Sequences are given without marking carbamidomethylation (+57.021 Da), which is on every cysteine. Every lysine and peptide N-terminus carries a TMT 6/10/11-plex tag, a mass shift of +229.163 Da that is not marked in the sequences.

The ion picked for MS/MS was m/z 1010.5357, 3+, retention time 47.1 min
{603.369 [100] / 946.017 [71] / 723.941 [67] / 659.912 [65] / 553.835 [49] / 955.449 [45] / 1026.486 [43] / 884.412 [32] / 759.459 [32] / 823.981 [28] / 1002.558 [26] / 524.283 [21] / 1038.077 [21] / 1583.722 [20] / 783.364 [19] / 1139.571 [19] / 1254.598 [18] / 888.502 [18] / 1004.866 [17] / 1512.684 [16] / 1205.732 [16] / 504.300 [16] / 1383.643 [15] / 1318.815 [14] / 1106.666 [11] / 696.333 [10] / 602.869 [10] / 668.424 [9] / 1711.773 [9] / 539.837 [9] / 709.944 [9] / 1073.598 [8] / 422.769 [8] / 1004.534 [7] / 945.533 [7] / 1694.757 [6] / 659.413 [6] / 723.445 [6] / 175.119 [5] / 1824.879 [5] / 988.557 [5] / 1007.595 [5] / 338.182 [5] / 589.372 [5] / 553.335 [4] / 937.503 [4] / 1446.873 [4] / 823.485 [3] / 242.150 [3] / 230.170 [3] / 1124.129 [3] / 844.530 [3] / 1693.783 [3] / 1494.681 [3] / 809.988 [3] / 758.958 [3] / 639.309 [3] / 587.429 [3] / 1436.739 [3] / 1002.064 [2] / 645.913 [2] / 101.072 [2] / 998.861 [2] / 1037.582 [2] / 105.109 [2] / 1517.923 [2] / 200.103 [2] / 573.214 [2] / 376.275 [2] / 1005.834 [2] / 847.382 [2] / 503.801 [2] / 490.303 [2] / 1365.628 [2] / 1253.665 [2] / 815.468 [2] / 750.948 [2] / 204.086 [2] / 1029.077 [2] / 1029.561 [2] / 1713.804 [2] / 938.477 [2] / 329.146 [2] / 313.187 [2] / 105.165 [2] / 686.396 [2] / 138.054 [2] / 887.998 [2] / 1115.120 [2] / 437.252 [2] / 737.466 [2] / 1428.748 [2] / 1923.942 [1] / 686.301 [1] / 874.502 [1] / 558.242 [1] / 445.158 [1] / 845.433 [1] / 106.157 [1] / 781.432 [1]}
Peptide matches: {"KQEYVVIQAEEDLAATSGDSVYR": "high, 99%"}
Modified residues: only the fixed ones
Error: +3.1 ppm
Bonds covered: 21 of 22
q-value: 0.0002
Stretches of unproven order: Q2-E3
Peak identities: 101.07 imm(Q), 175.12 y1, 200.10 int(QA), 230.17 cleaved tag, 242.15 int(IQ), 313.19 int(IQA), 329.15 int(QAE), 338.18 y2, 422.77 b3²⁺, 437.25 y3, 445.16 int(AEED), 504.30 b4²⁺, 524.28 y4, 553.84 b5²⁺, 587.43 b1, 603.37 b6²⁺, 639.31 y5, 659.91 b7²⁺, 696.33 y6, 723.94 b8²⁺, 750.95 b9-NH3²⁺, 759.46 b9²⁺, 783.36 y7, 815.47 b10-NH3²⁺, 823.98 b10²⁺, 844.53 b3, 847.38 y16-H2O²⁺, 884.41 y8, 888.50 b11²⁺, 937.50 b12-NH3²⁺, 946.02 b12²⁺, 955.45 y9, 1002.56 b13²⁺, 1004.53 prec-H2O³⁺, 1004.87 prec-NH3³⁺, 1007.60 b4, 1026.49 y10, 1029.08 b14-H2O²⁺, 1029.56 b14-NH3²⁺, 1038.08 b14²⁺, 1073.60 b15²⁺, 1106.67 b5, 1115.12 b16-H2O²⁺, 1124.13 b16²⁺, 1139.57 y11, 1205.73 b6, 1253.67 b19²⁺, 1254.60 y12, 1318.82 b7, 1365.63 y13-H2O, 1383.64 y13, 1446.87 b8, 1494.68 y14-H2O, 1512.68 y14, 1517.92 b9, 1583.72 y15, 1693.78 y16-H2O, 1694.76 y16-NH3, 1711.77 y16, 1824.88 y17, 1923.94 y18

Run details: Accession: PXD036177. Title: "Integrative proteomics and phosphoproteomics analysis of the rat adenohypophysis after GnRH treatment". The sample material stems from Rattus norvegicus. Sample details: material: adenohypophysis; multiplexed conditions: negative control and GnRH (gonadorelin) treated. The protein sample was treated with trypsin for digestion. Note that the data were acquired on Q Exactive HF with HCD fragmentation.